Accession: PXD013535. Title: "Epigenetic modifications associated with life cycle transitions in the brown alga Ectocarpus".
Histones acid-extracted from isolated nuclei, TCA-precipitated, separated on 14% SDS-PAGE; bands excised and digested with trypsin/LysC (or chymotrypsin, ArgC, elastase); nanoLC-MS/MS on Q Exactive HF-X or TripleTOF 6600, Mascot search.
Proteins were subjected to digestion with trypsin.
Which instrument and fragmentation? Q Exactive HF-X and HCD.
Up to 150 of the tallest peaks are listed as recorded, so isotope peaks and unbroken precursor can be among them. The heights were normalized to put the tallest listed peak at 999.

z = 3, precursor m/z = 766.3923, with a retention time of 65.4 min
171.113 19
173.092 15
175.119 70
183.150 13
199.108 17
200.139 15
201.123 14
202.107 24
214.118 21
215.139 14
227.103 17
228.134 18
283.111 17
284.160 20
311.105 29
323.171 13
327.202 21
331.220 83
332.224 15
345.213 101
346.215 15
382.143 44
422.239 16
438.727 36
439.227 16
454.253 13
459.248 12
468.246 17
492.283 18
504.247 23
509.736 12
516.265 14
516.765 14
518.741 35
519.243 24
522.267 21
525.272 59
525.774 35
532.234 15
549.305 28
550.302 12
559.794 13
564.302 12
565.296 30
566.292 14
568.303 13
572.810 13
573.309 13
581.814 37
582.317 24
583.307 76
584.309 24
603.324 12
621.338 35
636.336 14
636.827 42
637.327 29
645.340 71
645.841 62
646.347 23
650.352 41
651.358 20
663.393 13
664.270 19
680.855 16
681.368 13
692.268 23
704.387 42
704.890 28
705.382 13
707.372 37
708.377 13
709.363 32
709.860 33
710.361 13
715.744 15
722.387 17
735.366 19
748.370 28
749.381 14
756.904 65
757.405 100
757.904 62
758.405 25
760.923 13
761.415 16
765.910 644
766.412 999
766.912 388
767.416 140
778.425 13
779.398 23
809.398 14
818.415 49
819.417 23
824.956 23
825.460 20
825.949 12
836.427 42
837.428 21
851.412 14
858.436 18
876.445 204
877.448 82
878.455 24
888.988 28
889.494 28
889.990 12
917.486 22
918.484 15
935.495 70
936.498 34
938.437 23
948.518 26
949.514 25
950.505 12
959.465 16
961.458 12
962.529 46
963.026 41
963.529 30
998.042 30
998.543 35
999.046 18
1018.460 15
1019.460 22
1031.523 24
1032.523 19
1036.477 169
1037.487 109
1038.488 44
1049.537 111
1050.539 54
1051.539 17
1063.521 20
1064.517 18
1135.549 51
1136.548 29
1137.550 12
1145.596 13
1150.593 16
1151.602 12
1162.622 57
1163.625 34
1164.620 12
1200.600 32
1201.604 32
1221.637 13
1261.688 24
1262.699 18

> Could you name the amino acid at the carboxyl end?
Lysine (K).

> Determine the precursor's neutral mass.
The value is 2296.155 Da, the product of (m/z − 1.00728) and 3.

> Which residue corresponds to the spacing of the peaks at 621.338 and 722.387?
Between the peaks lies a gap of 101.049, matching threonine (T), for which the residue mass is 101.048.

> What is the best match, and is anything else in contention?
1) EAAIHVTNVNLVC[+57.0215]PETGFPTK [99%]

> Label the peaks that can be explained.
- 171.113: internal PT-28
- 173.092: a2
- 199.108: internal PT
- 200.139: internal NL-28
- 201.123: internal VT
- 214.118: internal NV
- 227.103: internal PE
- 228.134: internal NL
- 327.202: y3-18
- 345.213: y3
- 346.215: y3 iso1
- 438.727: y8(2+)
- 439.227: y8(2+) iso1
- 459.248: b9-18(2+)
- 468.246: b9(2+)
- 492.283: y4
- 509.736: y9-18(2+)
- 516.265: b10-18(2+)
- 516.765: b10-18(2+) iso1
- 518.741: y9(2+)
- 519.243: y9(2+) iso1
- 522.267: b5
- 525.272: b10(2+)
- 525.774: b10(2+) iso1
- 549.305: y5
- 572.810: b11-18(2+)
- 573.309: b11-18(2+) iso1
- 581.814: b11(2+)
- 582.317: b11(2+) iso1
- 603.324: b6-18
- 621.338: b6
- 650.352: y6
- 651.358: y6 iso1
- 722.387: b7
- 779.398: y7
- 818.415: b8-18
- 819.417: b8-18 iso1
- 836.427: b8
- 837.428: b8 iso1
- 858.436: y8-18
- 876.445: y8
- 877.448: y8 iso1
- 878.455: y8 iso2
- 917.486: b9-18
- 918.484: b9-18 iso1
- 935.495: b9
- 936.498: b9 iso1
- 1018.460: y9-18
- 1019.460: y9-17
- 1031.523: b10-18
- 1032.523: b10-18 iso1
- 1036.477: y9
- 1037.487: y9 iso1
- 1038.488: y9 iso2
- 1049.537: b10
- 1050.539: b10 iso1
- 1051.539: b10 iso2
- 1135.549: y10
- 1136.548: y10 iso1
- 1137.550: y10 iso2
- 1145.596: b11-17
- 1162.622: b11
- 1163.625: b11 iso1
- 1164.620: b11 iso2
- 1261.688: b12
- 1262.699: b12 iso1

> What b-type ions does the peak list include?
b5, b6, b7, b8, b9, b10, b11 and b12.

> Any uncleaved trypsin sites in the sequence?
Count: 0.

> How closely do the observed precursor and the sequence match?
With a calculated m/z of 766.3913, the error comes to +1.3 ppm.

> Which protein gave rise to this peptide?
Large ribosomal subunit protein uL24 C-terminal domain-containing protein (Esi_0357_0010, D7FZ79), residues 95 to 115.